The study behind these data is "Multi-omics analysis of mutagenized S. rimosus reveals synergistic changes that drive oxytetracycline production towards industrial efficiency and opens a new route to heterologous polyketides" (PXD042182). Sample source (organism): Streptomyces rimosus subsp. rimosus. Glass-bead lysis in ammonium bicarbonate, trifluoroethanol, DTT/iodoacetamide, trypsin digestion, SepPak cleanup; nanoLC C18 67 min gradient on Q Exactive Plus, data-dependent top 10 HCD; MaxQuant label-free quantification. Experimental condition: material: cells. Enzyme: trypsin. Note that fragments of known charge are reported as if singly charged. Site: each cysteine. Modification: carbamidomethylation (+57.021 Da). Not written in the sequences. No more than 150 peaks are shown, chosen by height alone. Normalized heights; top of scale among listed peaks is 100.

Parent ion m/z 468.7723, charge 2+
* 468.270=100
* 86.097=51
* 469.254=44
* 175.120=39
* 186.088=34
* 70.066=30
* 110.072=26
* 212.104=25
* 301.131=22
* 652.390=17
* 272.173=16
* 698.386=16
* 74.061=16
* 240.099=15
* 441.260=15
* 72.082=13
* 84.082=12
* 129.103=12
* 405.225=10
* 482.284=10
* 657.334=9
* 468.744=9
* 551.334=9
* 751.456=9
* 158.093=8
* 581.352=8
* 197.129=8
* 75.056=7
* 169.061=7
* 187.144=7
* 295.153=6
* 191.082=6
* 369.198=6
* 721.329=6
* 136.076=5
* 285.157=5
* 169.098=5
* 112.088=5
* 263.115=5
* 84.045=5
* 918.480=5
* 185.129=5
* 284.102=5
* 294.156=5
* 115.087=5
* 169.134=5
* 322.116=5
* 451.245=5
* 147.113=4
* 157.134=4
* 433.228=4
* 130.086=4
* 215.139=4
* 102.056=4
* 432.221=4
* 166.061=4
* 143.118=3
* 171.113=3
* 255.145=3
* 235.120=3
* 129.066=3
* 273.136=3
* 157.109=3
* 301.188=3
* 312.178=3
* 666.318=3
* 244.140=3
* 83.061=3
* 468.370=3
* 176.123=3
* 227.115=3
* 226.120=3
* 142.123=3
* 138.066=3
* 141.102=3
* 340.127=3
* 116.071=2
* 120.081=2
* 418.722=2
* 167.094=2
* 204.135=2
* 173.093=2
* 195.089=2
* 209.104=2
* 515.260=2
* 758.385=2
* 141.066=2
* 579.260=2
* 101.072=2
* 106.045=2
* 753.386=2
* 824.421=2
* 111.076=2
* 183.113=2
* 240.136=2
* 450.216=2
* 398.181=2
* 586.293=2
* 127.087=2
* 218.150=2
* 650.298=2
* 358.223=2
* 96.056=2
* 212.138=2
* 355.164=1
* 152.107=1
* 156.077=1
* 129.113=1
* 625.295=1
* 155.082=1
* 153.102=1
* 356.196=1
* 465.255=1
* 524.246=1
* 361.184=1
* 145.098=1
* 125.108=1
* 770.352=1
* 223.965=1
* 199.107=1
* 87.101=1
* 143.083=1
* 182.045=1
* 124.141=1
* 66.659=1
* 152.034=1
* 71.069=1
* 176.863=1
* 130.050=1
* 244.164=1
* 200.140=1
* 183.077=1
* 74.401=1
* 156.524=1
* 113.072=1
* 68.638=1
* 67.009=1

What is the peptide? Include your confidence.
GQVAVIGHR (confidence 99%)

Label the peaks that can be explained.
86.10 [imm L/I], 175.12 [y1], 186.09 [b2], 110.07 [imm H], 652.39 [y6], 72.08 [imm V], 482.28 [y4], 751.46 [y7], 158.09 [a2], 581.35 [y5], 169.06 [b2-NH3], 295.15 [y2-NH3], 369.20 [y3], 285.16 [b3], 112.09 [imm R-NH3], 84.05 [imm Q-NH3], 157.11 [y1-H2O], 312.18 [y2], 176.12 [y1 13C], 101.07 [imm Q], 111.08 [imm H 13C], 129.11 [imm R], 356.20 [b4], 465.26 [y4-NH3], 87.10 [imm L/I 13C]

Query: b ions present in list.
b2, b3 and b4.

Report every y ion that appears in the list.
y1, y2, y3, y4, y5, y6 and y7.

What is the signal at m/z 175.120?
m/z 175.120 is due to y1, that is, the last residue (R), charge 1+.

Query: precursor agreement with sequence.
From the calculated m/z, 468.7723, an error of -0.1 ppm follows.